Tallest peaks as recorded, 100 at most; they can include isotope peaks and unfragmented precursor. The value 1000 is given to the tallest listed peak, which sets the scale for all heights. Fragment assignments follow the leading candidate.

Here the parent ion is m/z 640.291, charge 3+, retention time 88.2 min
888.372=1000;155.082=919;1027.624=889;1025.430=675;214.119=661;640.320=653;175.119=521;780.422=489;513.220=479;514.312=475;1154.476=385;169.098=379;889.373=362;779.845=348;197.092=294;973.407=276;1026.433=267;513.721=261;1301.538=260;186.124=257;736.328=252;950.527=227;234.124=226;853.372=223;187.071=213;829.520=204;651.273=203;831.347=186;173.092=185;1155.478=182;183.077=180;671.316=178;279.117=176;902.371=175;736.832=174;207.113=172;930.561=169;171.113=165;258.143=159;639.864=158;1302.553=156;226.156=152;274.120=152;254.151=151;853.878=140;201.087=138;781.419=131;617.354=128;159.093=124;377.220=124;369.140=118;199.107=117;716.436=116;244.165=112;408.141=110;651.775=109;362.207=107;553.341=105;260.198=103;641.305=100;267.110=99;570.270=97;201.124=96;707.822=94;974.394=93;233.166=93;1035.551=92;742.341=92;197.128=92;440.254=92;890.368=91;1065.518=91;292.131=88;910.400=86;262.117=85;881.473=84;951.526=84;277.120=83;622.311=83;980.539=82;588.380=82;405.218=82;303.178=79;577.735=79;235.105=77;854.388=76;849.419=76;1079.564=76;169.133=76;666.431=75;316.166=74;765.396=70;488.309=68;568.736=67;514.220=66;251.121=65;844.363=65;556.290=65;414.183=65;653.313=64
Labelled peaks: 175.119 = y1 +R, 570.270 = y4 +TYM, 671.316 = y5 +T, 831.347 = y6 +C[+57.0215], 888.372 = y7 +G, 1025.430 = y8 +H, 513.220 = y8²⁺, 1154.476 = y9 +E, 577.735 = y9²⁺, 1301.538 = y10 +F, 651.273 = y10²⁺, 707.822 = y11²⁺ +L, 736.328 = y12²⁺ +G, 779.845 = y13²⁺ +S, 853.372 = y14²⁺ +F, 910.400 = y15²⁺ +N, 214.119 = b2 +VN, 765.396 = b7, 653.313 = y5-H2O, 568.736 = y9-H2O²⁺, 844.363 = y14-H2O²⁺, 197.092 = b2-NH3, 186.124 = a2, 258.143 = int. SGL, 274.120 = int. FSG-H2O, 292.131 = int. FSG, 513.721 = y8²⁺ 13C, 514.220 = y8²⁺ 13C2, 651.775 = y10²⁺ 13C, 736.832 = y12²⁺ 13C, 853.878 = y14²⁺ 13C, 889.373 = y7 13C, 1026.433 = y8 13C, 1155.478 = y9 13C
Possible sequences:
1. VNFSGLFEHGC[+57.0215]TTYMR - 0.99
Molecular formula: C84H123N23O25S2
Intensity explained: 44%
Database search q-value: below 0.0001

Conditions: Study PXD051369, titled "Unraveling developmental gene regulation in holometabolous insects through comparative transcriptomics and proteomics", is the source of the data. The sample was obtained from Bombyx mori. enzyme=trypsin. Acquisition details: instrument Orbitrap Exploris 480, fragmentation HCD.